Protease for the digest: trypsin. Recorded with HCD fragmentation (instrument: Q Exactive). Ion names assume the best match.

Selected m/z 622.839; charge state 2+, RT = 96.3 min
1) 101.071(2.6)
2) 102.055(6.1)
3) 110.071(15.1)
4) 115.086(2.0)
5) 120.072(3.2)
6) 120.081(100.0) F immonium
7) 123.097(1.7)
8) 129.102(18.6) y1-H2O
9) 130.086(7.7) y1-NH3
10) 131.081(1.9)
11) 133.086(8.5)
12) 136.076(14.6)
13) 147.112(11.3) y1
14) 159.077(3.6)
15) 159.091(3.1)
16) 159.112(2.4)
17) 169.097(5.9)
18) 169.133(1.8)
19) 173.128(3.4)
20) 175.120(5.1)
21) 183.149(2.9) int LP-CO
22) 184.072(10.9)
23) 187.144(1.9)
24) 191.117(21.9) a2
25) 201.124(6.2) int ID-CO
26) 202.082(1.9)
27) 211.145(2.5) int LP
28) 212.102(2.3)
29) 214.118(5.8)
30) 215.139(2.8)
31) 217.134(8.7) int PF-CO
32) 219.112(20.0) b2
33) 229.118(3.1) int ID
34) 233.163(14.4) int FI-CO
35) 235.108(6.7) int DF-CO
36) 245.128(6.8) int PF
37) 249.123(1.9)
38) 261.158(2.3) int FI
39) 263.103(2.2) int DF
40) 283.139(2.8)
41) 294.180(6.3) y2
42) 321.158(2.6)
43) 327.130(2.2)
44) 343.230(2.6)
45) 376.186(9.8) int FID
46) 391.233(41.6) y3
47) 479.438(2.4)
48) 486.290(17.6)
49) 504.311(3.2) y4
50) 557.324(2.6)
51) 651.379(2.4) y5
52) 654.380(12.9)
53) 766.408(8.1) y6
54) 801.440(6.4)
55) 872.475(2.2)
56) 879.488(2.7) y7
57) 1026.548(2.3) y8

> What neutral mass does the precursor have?
1243.663 Da, the result of (m/z minus 1.00728) times 2.

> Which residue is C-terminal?
That is lysine (K).

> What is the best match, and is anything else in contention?
FAFIDFLPFK (very high, 99%)

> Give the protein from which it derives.
Uncharacterized protein, isoform A (NP_649372, Q9VNX0), residues 232 to 241.

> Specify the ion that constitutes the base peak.
Peak at m/z 120.081, assigned F immonium: the immonium ion of phenylalanine.